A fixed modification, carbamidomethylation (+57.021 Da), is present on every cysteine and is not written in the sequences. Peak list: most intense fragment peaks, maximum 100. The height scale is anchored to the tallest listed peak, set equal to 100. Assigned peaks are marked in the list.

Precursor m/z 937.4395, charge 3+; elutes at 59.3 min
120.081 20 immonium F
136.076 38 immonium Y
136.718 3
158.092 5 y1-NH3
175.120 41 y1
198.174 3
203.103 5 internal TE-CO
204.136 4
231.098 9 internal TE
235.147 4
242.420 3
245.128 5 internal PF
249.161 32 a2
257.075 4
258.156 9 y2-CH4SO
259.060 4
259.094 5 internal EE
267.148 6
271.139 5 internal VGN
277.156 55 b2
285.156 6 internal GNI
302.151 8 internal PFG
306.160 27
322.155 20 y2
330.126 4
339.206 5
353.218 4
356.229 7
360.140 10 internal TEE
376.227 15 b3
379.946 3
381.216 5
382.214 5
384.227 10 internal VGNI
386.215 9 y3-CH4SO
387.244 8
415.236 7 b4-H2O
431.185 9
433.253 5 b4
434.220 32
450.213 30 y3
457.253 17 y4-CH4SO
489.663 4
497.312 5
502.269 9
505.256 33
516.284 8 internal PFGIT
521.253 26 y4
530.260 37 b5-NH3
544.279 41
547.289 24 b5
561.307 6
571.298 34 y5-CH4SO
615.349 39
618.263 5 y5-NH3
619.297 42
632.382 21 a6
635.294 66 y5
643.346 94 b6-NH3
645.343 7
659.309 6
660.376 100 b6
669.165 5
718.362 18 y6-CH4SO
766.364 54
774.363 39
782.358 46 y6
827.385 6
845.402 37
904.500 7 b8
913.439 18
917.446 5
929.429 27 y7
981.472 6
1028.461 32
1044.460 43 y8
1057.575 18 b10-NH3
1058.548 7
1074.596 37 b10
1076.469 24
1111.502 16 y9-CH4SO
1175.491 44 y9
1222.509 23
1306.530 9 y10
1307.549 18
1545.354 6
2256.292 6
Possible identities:
* LYVGNIPFGITEEAMMDFFNAQM[Oxidation]R - 85%
* LYVGNIPFGITEEAMM[Oxidation]DFFNAQMR - 15%
Modified residues: oxidation on M23; Calculated mass: 2809.2914 Da; Intensity explained: 63%; Cleavages seen: 17 of 23; Protein match: Splicing factor U2AF 65 kDa subunit (U2AF2, P26368); Residues: 151-174; Residues the ladder does not order: L1-Y2, P7-F8, G9-I10, T11-A14

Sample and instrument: Source species: Homo sapiens. Enzymatic digestion was performed using trypsin. Ion dissociation was performed by HCD.